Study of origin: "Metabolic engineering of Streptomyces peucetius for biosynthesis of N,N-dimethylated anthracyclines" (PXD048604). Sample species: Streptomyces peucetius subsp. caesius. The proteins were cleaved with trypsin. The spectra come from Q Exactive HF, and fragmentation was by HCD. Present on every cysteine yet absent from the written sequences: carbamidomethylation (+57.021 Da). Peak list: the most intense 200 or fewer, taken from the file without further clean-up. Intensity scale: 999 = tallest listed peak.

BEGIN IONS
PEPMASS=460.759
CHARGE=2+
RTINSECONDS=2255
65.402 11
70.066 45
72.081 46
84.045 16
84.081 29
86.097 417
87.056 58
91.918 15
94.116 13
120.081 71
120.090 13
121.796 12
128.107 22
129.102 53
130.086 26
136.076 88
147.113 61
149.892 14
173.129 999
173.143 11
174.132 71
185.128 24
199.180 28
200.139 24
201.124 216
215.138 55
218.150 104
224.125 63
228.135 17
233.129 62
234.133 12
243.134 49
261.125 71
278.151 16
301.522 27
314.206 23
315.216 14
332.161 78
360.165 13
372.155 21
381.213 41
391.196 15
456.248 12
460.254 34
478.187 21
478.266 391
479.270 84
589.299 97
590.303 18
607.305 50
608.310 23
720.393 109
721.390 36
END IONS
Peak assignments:
y1 +K 147.113
y2 +A 218.150
y3 +Y 381.213
y4 +P 478.266
y5 +E 607.305
y6 +L 720.393
b2 +SL 201.124
b3 +L 314.206
y1-H2O 129.102
y1-NH3 130.086
y2-H2O 200.139
y4-H2O 460.254
y5-H2O 589.299
a2 173.129
int LE-CO 215.138
int PY-CO 233.129
int LE 243.134
int PY 261.125
int PYA 332.161
P immonium 70.066
E-H2O immonium 84.045
K-NH3 immonium 84.081
L/I immonium 86.097
Y immonium 136.076
a2 13C 174.132
int PY-CO 13C 234.133
y4 13C 479.270
y5-H2O 13C 590.303
y5 13C 608.310
y6 13C 721.390
Interpretation: SLLEPYAK
ID confidence: 99%
Chemical formula: C43H69N9O13
Calculated monoisotopic mass: 919.5015 Da
Explained intensity: 86%
Bond coverage: 6 of 7
Order not fixed by the main ion series: S1-L2